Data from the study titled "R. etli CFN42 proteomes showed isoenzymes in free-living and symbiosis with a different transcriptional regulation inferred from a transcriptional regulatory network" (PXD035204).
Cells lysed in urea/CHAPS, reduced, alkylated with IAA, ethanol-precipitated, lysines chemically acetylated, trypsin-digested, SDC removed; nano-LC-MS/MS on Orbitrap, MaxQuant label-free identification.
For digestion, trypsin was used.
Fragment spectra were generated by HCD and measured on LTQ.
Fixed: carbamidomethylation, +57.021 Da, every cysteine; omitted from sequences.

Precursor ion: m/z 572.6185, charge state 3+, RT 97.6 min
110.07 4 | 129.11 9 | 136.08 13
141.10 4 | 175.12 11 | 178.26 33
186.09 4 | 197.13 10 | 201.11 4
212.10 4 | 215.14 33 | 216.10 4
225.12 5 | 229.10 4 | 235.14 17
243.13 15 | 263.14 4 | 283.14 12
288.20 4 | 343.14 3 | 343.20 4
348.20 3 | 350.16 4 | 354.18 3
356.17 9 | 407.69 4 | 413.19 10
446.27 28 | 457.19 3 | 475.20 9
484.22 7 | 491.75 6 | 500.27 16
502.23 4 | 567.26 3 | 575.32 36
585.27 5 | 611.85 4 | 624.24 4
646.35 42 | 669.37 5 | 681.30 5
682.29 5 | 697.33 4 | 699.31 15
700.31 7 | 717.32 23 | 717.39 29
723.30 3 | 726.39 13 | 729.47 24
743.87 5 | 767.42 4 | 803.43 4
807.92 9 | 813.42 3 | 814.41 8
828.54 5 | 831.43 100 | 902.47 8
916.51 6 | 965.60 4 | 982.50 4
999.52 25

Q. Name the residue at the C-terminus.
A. Arginine (R).

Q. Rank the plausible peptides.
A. EIMGATNPANAAEGTIR
Estimated probability: 0.99
Other contenders: none in contention

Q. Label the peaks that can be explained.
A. [(175.12, "y1"), (186.09, "int. AN"), (212.10, "int. NP"), (215.14, "a2"), (216.10, "int. TN"), (225.12, "b2-H2O"), (243.13, "b2"), (283.14, "int. NPA"), (288.20, "y2"), (354.18, "int. PANA"), (356.17, "b3-H2O"), (413.19, "b4-H2O"), (446.27, "y4"), (484.22, "b5-H2O"), (491.75, "y10-NH3++"), (500.27, "y10++"), (502.23, "b5"), (575.32, "y5"), (585.27, "b6-H2O"), (646.35, "y6"), (699.31, "b7-H2O"), (717.32, "b7"), (717.39, "y7"), (813.42, "y8-H2O"), (814.41, "y8-NH3"), (831.43, "y8"), (902.47, "y9"), (982.50, "y10-NH3"), (999.52, "y10")]

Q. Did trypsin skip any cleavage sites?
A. No, none.